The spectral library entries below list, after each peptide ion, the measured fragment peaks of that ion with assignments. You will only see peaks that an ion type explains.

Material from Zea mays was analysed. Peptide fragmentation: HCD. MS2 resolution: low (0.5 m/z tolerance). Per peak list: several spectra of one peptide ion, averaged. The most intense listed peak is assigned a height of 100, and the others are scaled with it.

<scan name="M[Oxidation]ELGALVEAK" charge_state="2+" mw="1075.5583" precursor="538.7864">
<mz>687.49 800.60 277.11 218.18 390.25 259.11 688.50 329.25 559.47 801.55 630.51 929.62 201.17 631.43 541.33</mz>
<intensity>100 59 46 40 32 25 23 22 21 17 16 12 9 8 7</intensity>
<ann>"y7" "y8" "b2" "y2" "b3" "b2-H2O" "y7 M+1" "y3-H2O" "y5" "y8 M+1" "y6" "y9" "y2-NH3" "b6" "y5-H2O"</ann>
</scan>
Match confidence: near certain